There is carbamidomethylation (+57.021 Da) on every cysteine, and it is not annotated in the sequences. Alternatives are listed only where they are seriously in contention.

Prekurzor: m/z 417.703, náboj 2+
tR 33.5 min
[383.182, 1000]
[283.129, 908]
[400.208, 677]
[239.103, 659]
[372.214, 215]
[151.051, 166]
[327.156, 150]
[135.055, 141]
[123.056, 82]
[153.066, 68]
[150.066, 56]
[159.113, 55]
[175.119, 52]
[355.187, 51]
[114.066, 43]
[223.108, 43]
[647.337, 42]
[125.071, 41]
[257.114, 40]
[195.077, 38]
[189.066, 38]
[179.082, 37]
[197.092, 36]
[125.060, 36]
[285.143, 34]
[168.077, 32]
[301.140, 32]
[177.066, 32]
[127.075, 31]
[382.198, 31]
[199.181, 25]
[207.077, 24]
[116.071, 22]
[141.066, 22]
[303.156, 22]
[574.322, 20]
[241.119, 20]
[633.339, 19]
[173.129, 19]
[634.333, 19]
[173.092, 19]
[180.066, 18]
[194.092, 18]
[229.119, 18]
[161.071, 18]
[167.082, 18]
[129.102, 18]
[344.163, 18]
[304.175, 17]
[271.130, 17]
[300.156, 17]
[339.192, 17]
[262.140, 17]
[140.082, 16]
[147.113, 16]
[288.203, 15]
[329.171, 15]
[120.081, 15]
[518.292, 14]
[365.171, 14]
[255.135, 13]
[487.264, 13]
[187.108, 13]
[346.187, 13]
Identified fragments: 129.102 y1-18; 141.066 b2-18; 147.113 y1; 262.140 y2
Best hit: ASEWVDK
Estimated confidence: 80%
Neutral mass: 833.391 Da

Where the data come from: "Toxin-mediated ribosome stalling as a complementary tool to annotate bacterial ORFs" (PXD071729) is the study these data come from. The sample is from Mycobacterium tuberculosis H37Rv. The sample was digested using trypsin. Data acquired on Orbitrap Eclipse.